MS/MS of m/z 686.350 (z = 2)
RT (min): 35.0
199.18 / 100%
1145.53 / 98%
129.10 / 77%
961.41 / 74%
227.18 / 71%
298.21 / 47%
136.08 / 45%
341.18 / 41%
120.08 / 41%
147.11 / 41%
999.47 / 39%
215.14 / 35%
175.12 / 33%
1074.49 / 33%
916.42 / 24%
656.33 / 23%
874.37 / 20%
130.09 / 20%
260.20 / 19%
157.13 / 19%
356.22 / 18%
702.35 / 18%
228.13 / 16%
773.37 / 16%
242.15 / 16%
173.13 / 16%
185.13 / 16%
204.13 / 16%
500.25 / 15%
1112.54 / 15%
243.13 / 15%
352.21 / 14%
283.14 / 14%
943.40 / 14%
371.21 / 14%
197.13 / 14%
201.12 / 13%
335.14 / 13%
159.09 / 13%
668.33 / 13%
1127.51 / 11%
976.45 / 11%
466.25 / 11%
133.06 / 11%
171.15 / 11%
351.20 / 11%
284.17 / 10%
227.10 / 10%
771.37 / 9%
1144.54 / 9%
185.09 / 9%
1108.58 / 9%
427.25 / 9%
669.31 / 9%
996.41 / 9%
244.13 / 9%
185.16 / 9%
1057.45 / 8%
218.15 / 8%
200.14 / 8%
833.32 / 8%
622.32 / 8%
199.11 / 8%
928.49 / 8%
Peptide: LIALSCDGVESHK
Certainty: confident
Calculated mass: 1370.6864 Da
Cleavages seen: 10 of 12
Neutral mass: 1370.685 Da
Identified fragments:
129.10  y(1)-H2O
130.09  y(1)-NH3
147.11  y(1)
157.13  internal-IA-CO
173.13  internal-LS-CO
185.13  internal-IA
199.18  a(2)
201.12  internal-LS
227.18  b(2)
284.17  y(2)
298.21  b(3)
371.21  y(3)
500.25  y(4)
656.33  y(6)
771.37  y(7)
874.37  y(8)
943.40  y(9)-H2O
961.41  y(9)
1057.45  y(10)-NH3
1074.49  y(10)
1127.51  y(11)-H2O
1145.53  y(11)

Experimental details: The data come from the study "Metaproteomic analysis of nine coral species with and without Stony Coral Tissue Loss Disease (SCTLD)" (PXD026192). Recorded for this sample: organism: Meandrina meandrites; material: coral nubbin (tissue with skeleton). The peptides come from proteins digested with trypsin. MS instrument: Orbitrap Fusion Lumos.